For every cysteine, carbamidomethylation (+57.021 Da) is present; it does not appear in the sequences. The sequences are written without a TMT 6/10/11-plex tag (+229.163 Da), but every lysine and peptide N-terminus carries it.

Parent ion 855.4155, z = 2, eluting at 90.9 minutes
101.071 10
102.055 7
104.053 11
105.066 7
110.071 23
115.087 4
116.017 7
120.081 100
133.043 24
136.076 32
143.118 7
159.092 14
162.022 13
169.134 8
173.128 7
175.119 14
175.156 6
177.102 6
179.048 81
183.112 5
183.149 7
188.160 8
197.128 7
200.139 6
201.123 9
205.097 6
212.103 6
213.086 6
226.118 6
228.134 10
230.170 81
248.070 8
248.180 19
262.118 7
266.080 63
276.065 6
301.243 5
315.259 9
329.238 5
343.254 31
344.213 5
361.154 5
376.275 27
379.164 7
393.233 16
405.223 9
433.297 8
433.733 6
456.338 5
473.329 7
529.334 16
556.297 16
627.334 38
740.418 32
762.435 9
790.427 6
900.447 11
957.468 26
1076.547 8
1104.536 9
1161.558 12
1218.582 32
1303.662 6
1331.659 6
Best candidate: YYALCGFGGILSC
How sure: 0.99
Modifications: only the fixed ones; Elemental formula: C75[13C]4H117N16[15N]O21S2; Matched intensity: 66%; Bond coverage: 12 of 12; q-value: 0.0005; From protein: Solute carrier family 25 member 3 (SLC25A3, A0A669F7W2); Protein's organism: Oreochromis niloticus; Neutral mass: 1708.816 Da; Termini: one end was not made by the enzyme; Residues the ladder does not order: none
Fragment annotation: imm(F) = 120.081, whole tag = 230.170, y1 = 179.048, y2 = 266.080, b3 = 627.334, imm(Y) = 136.076, b9 = 1218.582, b4 = 740.418, b6 = 957.468, imm(C(cam)) = 133.043, b1 = 393.233, b2 = 556.297, b8 = 1161.558, b5 = 900.447, int(GGI) = 228.134, int(LS) = 201.123, b7 = 1104.536, a7 = 1076.547, y2-18 = 248.070, int(GFG) = 262.118, y3 = 379.164, int(LS-28) = 173.128, int(GF) = 205.097, a10 = 1303.662, b10 = 1331.659, int(GF-28) = 177.102, int(LS-18) = 183.112, y3-18 = 361.154

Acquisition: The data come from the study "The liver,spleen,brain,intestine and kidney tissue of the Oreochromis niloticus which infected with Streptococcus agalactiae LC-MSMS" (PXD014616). Species: Oreochromis niloticus niloticus. The sample: fraction: 10. The protein sample was treated with trypsin for digestion. Which instrument and fragmentation? Q Exactive and HCD.